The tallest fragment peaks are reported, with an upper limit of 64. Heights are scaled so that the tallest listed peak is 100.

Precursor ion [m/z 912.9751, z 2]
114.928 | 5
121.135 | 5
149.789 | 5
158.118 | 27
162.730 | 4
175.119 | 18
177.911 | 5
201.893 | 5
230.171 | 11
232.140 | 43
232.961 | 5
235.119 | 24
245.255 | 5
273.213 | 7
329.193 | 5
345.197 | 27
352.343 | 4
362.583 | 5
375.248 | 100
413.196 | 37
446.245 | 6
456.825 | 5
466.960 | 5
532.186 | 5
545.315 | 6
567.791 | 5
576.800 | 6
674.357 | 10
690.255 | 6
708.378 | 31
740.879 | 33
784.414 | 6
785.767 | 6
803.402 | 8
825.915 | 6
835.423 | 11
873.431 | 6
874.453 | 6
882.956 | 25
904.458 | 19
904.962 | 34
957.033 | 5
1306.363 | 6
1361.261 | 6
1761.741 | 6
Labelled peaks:
ion	m/z
y(1)	175.119
y(2)	232.140
y(6)	708.378
y(13) 2+	740.879
b(1)	345.197
b(2)	446.245
b(3)	545.315
b(4)	674.357
b(5)	803.402
b(13) 2+	825.915
y(10)-NH3 2+	567.791
precursor-NH3 2+	904.458
tag ion	230.171
precursor-NH3 2+ 13C	904.962
Best hit: (+229.16)-DTVEESARPHLEGR [0.99]
Elemental formula: C73[13C]4H126N23[15N]O27
Calculated monoisotopic mass: 1823.9329 Da
Mass error: +1.5 ppm
Matched intensity: 42%
Backbone bonds with an ion: 8 of 13
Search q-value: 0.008
Precursor neutral mass: 1823.936 Da

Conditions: Organism: Mus musculus. The sample: strain: C57BL/6 background; material: tibialis anterior muscle; health: mixed: healthy and Duchenne muscular dystrophy models; multiplexed genotypes: wild type, mdx, mdx52 (3 mice each); fraction: IEF fraction 64. The digestion used trypsin. Spectra were acquired by HCD fragmentation; the instrument was Q Exactive.